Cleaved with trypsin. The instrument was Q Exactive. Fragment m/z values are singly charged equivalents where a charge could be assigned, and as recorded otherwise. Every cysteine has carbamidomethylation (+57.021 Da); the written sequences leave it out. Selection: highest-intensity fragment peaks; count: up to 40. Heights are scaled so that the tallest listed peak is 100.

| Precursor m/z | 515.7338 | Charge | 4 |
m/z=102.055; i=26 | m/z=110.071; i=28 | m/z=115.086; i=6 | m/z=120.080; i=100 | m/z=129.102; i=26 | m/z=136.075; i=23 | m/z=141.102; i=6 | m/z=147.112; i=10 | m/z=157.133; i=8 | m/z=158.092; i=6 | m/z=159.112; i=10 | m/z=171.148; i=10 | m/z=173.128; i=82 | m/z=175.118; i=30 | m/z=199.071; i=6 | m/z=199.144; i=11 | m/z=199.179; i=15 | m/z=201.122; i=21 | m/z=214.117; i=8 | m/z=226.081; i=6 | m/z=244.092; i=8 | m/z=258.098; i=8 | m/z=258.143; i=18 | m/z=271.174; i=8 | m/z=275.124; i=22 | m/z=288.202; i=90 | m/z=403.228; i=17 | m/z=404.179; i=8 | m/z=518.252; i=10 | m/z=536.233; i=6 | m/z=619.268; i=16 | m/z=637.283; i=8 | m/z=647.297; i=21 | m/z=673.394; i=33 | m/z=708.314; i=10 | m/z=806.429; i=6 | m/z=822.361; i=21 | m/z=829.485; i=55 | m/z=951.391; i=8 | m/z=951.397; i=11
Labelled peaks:
Imm-E: 102.055
Imm-H: 110.071
Imm-F: 120.080
y1-NH3: 158.092
y1: 175.118
int NE-H2O: 226.081
int NE: 244.092
y2-NH3: 271.174
b2: 275.124
y2: 288.202
y3: 403.228
b3-H2O: 404.179
y4: 518.252
b4: 536.233
b5-H2O: 619.268
b5: 637.283
y5: 647.297
b6: 708.314
b7: 822.361
b8: 951.397
Best match: HHFNTANEFESVEN(deam)DLR (high)
Modified residues: deamidation on N14 | Chemical formula: C88H126N26O32 | Theoretical neutral mass: 2058.9031 Da | Matched intensity: 55% | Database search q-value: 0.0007 | Measured neutral mass: 2058.906 Da